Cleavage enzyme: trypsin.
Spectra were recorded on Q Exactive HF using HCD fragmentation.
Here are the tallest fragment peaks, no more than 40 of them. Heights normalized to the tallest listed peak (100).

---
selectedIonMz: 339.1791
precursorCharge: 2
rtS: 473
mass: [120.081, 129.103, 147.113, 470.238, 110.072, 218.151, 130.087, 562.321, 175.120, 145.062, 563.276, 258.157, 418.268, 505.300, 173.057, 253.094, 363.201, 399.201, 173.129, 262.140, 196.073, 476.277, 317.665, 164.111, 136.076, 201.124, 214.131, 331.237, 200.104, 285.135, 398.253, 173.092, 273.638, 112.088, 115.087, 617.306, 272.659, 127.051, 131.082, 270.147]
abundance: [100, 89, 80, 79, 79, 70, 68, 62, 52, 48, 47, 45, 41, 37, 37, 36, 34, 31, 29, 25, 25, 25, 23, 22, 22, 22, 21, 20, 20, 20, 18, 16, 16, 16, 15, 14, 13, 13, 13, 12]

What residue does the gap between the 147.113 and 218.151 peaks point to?
They sit 71.038 apart, and that matches alanine (A) (residue mass 71.037).

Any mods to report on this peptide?
No, there is none to report.

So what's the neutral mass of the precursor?
676.344 Da, from (m/z − 1.00728) × 2.

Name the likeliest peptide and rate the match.
DGSLSAK
Posterior probability: 0.95
Close rivals: none found

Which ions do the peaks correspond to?
147.11 y1, 218.15 y2, 418.27 y4, 505.30 y5, 562.32 y6, 173.06 b2, 129.10 y1-H2O, 130.09 y1-NH3, 201.12 y2-NH3, 272.66 y6-H2O(2+), 145.06 a2

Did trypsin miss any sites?
Zero missed sites.

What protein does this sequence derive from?
PHD and RING finger domain-containing protein 1 (PHRF1, Q9P1Y6), residues 528 to 534; number of other genes with the same peptide: 1.